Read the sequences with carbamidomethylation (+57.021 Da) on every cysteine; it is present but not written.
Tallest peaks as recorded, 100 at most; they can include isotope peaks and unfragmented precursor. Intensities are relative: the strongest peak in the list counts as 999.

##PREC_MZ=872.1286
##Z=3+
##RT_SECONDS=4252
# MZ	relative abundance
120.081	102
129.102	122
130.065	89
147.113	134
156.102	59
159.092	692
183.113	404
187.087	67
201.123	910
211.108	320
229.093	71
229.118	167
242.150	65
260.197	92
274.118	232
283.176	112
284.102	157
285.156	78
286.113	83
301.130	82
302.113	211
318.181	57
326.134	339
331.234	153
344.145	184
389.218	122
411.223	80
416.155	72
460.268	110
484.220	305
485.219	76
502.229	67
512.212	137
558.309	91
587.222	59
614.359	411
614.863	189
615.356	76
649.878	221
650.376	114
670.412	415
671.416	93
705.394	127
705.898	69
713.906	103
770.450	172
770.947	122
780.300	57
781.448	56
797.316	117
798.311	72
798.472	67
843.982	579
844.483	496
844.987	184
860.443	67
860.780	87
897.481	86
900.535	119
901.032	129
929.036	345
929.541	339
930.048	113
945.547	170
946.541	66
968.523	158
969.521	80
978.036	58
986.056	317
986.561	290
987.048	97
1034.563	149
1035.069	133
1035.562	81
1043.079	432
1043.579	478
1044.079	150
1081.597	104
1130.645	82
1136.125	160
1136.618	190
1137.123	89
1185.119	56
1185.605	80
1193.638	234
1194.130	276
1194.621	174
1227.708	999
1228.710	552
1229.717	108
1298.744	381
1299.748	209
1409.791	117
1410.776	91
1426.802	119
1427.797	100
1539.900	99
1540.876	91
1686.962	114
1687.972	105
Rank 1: EVDWNNGIFLQAPGKFQPLEALK [99%]
Chemical formula: C122H184N30O34 | Error: +1.9 ppm | Cleavages seen: 16 of 22 | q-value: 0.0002 | Neutral mass: 2613.364 Da | Order taken from the database: E1-V2, G7-I8, P13-K15, P18-E20
Peak annotations: {"147.11": "y1", "260.20": "y2", "331.23": "y3", "670.41": "y6", "798.47": "y7", "945.55": "y8", "1227.71": "y11", "614.36": "y11²⁺", "1298.74": "y12", "649.88": "y12²⁺", "1426.80": "y13", "713.91": "y13²⁺", "1539.90": "y14", "770.45": "y14²⁺", "1686.96": "y15", "843.98": "y15²⁺", "929.04": "y17²⁺", "986.06": "y18²⁺", "1043.08": "y19²⁺", "1136.13": "y20²⁺", "1193.64": "y21²⁺", "229.12": "b2", "344.15": "b3", "129.10": "y1-H2O", "781.45": "y7-NH3", "1409.79": "y13-NH3", "705.39": "y13-NH3²⁺", "1034.56": "y19-NH3²⁺", "1185.12": "y21-NH3²⁺", "211.11": "b2-H2O", "326.13": "b3-H2O", "512.21": "b4-H2O", "797.32": "b7-H2O", "201.12": "a2", "229.09": "int NN", "242.15": "int LQ", "274.12": "int DW-CO", "283.18": "int PGK", "285.16": "int NGI", "286.11": "int NNG", "301.13": "int WN", "302.11": "int DW", "318.18": "int GIF", "389.22": "int FLQ", "411.22": "int PLEA", "416.16": "int DWN", "120.08": "imm F", "159.09": "imm W", "614.86": "y11²⁺+i", "650.38": "y12²⁺+i", "671.42": "y6+i", "705.90": "y13-NH3²⁺+i", "770.95": "y14²⁺+i", "844.48": "y15²⁺+i", "844.99": "y15²⁺+2i", "929.54": "y17²⁺+i", "930.05": "y17²⁺+2i", "986.56": "y18²⁺+i", "1035.07": "y19-NH3²⁺+i", "1035.56": "y19-NH3²⁺+2i", "1043.58": "y19²⁺+i", "1044.08": "y19²⁺+2i", "1136.62": "y20²⁺+i", "1137.12": "y20²⁺+2i", "1194.13": "y21²⁺+i", "1194.62": "y21²⁺+2i", "1228.71": "y11+i", "1229.72": "y11+2i", "1299.75": "y12+i", "1427.80": "y13+i", "1687.97": "y15+i"}

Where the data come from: Protein cleavage by trypsin. These are HCD spectra.